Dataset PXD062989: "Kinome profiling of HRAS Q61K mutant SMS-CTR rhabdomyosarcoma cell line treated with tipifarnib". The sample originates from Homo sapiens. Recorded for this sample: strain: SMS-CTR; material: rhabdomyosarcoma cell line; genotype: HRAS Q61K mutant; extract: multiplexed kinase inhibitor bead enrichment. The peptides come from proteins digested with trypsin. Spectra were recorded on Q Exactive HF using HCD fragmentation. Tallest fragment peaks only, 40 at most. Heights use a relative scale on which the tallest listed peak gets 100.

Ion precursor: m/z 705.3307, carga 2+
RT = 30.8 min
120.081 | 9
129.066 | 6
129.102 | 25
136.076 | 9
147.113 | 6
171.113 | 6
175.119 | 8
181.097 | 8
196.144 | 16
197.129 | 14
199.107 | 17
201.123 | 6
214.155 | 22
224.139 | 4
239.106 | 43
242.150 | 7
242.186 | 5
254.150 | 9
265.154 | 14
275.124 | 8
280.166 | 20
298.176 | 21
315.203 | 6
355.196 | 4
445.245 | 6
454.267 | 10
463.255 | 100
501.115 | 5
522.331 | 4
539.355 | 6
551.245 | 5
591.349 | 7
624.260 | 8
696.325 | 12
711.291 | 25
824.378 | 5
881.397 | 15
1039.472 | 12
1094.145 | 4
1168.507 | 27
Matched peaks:
m/z 175.12: y1
m/z 214.16: a2
m/z 224.14: b2-H2O
m/z 242.15: b2
m/z 624.26: y5
m/z 696.33: precursor-H2O++
m/z 711.29: y6
m/z 824.38: y7
m/z 881.40: y8
m/z 1039.47: y10
m/z 1168.51: y11
Best candidate: QIEGTGISMSAC[+57.0215]R (confidence 99%)
Elemental formula: C55H96N18O21S2
Theoretical neutral mass: 1408.6439 Da
Bond coverage: 7 of 12
Observed mass: 1408.647 Da
Order taken from the database: Q1-I2, G4-T5, M9-C12